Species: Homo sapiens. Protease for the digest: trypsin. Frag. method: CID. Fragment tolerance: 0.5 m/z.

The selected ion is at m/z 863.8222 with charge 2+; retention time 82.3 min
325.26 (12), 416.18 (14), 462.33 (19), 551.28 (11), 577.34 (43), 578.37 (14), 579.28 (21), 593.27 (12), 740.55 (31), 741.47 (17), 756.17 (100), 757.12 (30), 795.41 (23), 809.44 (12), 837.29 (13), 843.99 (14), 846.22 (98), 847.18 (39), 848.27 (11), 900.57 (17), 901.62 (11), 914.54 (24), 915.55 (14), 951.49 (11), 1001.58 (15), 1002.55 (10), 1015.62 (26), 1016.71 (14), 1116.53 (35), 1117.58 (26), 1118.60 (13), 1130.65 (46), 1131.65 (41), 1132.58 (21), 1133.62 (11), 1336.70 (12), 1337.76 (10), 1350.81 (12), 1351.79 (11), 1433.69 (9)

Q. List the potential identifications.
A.
1) ESC(+57.02)GYDTC(+71.04)YDWEK (prob. 90%)

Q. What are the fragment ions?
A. b4-H2O at 416.18, y3 at 462.33, y4 at 577.34, y4 M+1 at 578.37, b5-H2O at 579.28, y5 at 740.55, y5 M+1 at 741.47, y11^2 at 756.17, b7-H2O at 795.41, y6 at 914.54, y6 M+1 at 915.55, y7 at 1015.62, y7 M+1 at 1016.71, y8 at 1130.65, y8 M+1 at 1131.65, y10 at 1350.81, y10 M+1 at 1351.79, b11-H2O at 1433.69